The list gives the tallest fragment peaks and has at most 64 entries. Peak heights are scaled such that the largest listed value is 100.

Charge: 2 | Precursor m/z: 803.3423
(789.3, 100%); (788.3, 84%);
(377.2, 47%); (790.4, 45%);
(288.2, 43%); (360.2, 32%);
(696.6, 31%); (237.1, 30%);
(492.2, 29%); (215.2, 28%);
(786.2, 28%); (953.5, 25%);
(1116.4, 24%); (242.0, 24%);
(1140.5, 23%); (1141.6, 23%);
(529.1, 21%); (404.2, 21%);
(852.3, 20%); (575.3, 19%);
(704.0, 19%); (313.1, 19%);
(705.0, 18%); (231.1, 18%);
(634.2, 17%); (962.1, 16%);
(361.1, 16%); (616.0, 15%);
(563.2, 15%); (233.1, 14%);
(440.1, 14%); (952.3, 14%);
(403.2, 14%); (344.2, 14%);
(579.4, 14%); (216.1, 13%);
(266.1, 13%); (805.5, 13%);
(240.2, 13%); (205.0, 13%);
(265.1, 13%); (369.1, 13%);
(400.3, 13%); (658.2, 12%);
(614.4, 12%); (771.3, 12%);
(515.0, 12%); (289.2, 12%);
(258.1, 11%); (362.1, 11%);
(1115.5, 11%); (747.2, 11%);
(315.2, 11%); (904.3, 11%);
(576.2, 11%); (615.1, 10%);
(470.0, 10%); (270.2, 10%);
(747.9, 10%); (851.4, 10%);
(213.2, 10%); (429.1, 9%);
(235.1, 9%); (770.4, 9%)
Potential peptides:
1. MTEEYTFEGDDLR (0.90)
Mods: none
Chemical formula: C68H100N16O27S
Error: +2.2 ppm
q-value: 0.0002
Taxon: Bacillus subtilis
Observed mass: 1604.670 Da
Peak labels:
a2+	205.0
b2-H2O+	215.2
b2+	233.1
y2-H2O+	270.2
y2+	288.2
y3+	403.2
y5+	575.3
y7+	851.4
y8+	952.3
y9+	1115.5

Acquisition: The sample comes from Bacillus subtilis subsp. subtilis NCIB 3610 = ATCC 6051 = DSM 10. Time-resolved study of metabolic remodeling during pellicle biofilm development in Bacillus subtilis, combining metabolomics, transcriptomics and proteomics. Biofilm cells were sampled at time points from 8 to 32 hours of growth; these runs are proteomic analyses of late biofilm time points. Sample details: strain: NCIB 3610; material: pellicle biofilm cells; time: 28 h. The digesting enzyme was trypsin. Fragmented by HCD. Fragment m/z values are accurate only to about 0.5.